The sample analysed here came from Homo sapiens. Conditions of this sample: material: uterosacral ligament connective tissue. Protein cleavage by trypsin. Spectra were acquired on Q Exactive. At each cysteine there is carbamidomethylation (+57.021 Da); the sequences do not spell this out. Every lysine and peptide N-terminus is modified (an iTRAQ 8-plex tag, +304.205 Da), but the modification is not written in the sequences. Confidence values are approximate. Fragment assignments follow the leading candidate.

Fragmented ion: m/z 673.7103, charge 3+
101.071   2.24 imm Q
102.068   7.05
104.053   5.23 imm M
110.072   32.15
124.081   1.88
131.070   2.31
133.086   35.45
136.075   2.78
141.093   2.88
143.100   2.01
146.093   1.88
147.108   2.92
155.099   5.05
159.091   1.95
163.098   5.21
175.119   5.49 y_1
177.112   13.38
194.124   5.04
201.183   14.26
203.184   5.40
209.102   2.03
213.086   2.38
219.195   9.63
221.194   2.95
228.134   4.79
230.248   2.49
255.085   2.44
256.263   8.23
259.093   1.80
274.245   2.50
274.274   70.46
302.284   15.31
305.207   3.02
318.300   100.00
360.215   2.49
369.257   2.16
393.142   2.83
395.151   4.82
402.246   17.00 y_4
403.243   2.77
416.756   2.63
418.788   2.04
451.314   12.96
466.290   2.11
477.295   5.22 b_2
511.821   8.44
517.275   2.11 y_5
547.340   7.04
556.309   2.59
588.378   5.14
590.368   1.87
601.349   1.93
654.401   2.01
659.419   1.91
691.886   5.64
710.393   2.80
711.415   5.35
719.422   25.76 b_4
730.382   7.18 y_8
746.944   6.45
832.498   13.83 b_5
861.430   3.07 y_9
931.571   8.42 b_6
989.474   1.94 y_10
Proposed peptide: TAIEIVVQMAAAN[+0.9840]GIGR
Match confidence: confident
Alternatives: nothing close
Modified residues: deamidation on N13 | Formula: C80[13C]7H151N24[15N]O27S | Share of listed intensity explained: 18% | Bond coverage: 10 of 16 | Protein: Phosphoglucomutase-like protein 5 (PGM5, Q15124) | Position in protein: 74-90 | Species: Homo sapiens